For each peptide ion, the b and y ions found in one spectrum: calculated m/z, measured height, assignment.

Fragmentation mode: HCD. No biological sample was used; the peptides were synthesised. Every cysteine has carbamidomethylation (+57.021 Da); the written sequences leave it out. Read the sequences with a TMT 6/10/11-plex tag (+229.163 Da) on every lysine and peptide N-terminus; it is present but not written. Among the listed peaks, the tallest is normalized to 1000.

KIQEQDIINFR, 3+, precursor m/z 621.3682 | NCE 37
[175.119] 180 y1,
[294.218] 140 b1(2+),
[322.187] 50 y2,
[350.760] 100 b2(2+),
[414.789] 170 b3(2+),
[436.230] 60 y3,
[479.310] 130 b4(2+),
[543.340] 70 b5(2+),
[549.314] 70 y4,
[587.428] 50 b1,
[600.853] 1000 b6(2+),
[657.395] 280 b7(2+),
[662.398] 320 y5,
[700.512] 20 b2,
[713.937] 100 b8(2+),
[770.959] 90 b9(2+),
[777.425] 90 y6,
[828.571] 10 b3,
[844.493] 80 b10(2+),
[905.484] 100 y7,
[957.613] 20 b4,
[1034.526] 80 y8,
[1162.585] 70 y9,
[1200.699] 30 b6,
[1275.669] 90 y10

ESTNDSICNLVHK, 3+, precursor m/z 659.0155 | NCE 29
[257.171] 480 y2(2+),
[306.705] 130 y3(2+),
[363.247] 40 y4(2+),
[376.276] 370 y1,
[420.269] 80 y5(2+),
[500.284] 110 y6(2+),
[513.335] 1000 y2,
[600.342] 100 y8(2+),
[612.403] 450 y3,
[725.487] 80 y4,
[776.362] 170 b5,
[800.385] 140 b12(2+),
[839.530] 90 y5,
[863.394] 240 b6,
[976.478] 440 b7,
[999.561] 120 y6,
[1136.509] 120 b8,
[1250.552] 200 b9,
[1363.636] 150 b10,
[1462.704] 140 b11

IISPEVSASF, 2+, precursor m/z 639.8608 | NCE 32
[166.086] 140 y1,
[253.118] 250 y2,
[324.155] 10 y3,
[343.254] 70 b1,
[456.338] 120 b2,
[543.370] 370 b3,
[640.423] 170 b4,
[769.466] 1000 b5,
[868.534] 330 b6,
[955.566] 220 b7,
[1026.603] 130 b8,
[1113.635] 20 b9

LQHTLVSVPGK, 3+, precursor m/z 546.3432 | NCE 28
[265.679] 340 y3(2+),
[304.690] 20 b3(2+),
[315.213] 20 y4(2+),
[355.213] 240 b4(2+),
[376.276] 60 y1,
[411.755] 230 b5(2+),
[433.297] 70 y2,
[461.290] 290 b6(2+),
[471.313] 10 b2,
[504.806] 240 b7(2+),
[530.350] 1000 y3,
[554.340] 20 b8(2+),
[608.372] 30 b3,
[629.418] 40 y4,
[709.419] 40 b4,
[716.450] 120 y5,
[815.519] 50 y6,
[822.503] 20 b5,
[921.572] 10 b6,
[928.603] 20 y7,
[1008.604] 20 b7,
[1107.672] 20 b8

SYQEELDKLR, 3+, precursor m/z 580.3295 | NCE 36
[175.119] 520 y1,
[288.203] 40 y2,
[317.202] 130 b1,
[323.234] 1000 y3(2+),
[380.748] 110 y4(2+),
[437.290] 480 y5(2+),
[480.266] 230 b2,
[501.811] 410 y6(2+),
[566.332] 160 y7(2+),
[608.324] 280 b3,
[630.361] 30 y8(2+),
[645.461] 100 y3,
[711.893] 240 y9(2+),
[726.393] 520 b8(2+),
[737.367] 440 b4,
[760.488] 60 y4,
[782.935] 400 b9(2+),
[866.409] 440 b5,
[979.493] 50 b6,
[1094.520] 390 b7,
[1131.657] 50 y7

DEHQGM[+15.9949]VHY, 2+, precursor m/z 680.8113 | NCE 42
[319.140] 750 y2,
[345.197] 380 b1,
[370.182] 370 b4(2+),
[398.693] 1000 b5(2+),
[418.208] 60 y3,
[472.211] 340 b6(2+),
[474.240] 640 b2,
[521.745] 20 b7(2+),
[611.299] 950 b3,
[622.265] 20 y5,
[739.357] 480 b4,
[796.379] 760 b5,
[943.414] 220 b6,
[1042.483] 30 b7

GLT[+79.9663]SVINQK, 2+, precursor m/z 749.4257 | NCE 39
[287.192] 420 b1,
[376.276] 500 y1,
[400.276] 1000 b2,
[504.334] 230 y2,
[618.377] 400 y3,
[731.461] 280 y4,
[767.390] 20 b5,
[830.530] 80 y5,
[880.474] 10 b6,
[917.562] 160 y6

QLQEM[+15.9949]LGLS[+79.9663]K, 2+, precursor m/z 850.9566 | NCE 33
[358.229] 1000 b1,
[376.276] 900 y1,
[471.313] 530 b2,
[543.274] 100 y2,
[599.371] 510 b3,
[713.380] 80 y4,
[728.414] 540 b4,
[988.534] 150 b6,
[1045.555] 90 b7

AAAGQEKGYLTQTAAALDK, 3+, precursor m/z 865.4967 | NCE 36
[301.207] 260 b1,
[372.244] 210 b2,
[376.276] 1000 y1,
[443.282] 170 b3,
[491.303] 280 y2,
[500.303] 70 b4,
[557.835] 160 b7(2+),
[586.345] 180 b8(2+),
[604.387] 290 y3,
[628.362] 90 b5,
[667.877] 500 b9(2+),
[675.424] 330 y4,
[724.419] 440 b10(2+),
[746.461] 340 y5,
[757.404] 160 b6,
[774.943] 280 b11(2+),
[817.498] 310 y6,
[838.972] 350 b12(2+),
[889.496] 310 b13(2+),
[918.546] 280 y7,
[919.543] 180 y13(2+),
[925.015] 290 b14(2+),
[960.533] 330 b15(2+),
[984.064] 40 y14(2+),
[996.052] 220 b16(2+),
[1046.604] 140 y8,
[1048.094] 20 y15(2+),
[1052.594] 60 b17(2+),
[1076.604] 100 y16(2+),
[1110.107] 210 b18(2+),
[1112.123] 80 y17(2+),
[1114.662] 40 b7,
[1147.652] 360 y9,
[1171.684] 30 b8,
[1260.736] 90 y10,
[1334.747] 60 b9,
[1423.799] 30 y11,
[1447.831] 50 b10,
[1480.821] 60 y12,
[1548.879] 30 b11,
[1676.937] 10 b12,
[1777.985] 10 b13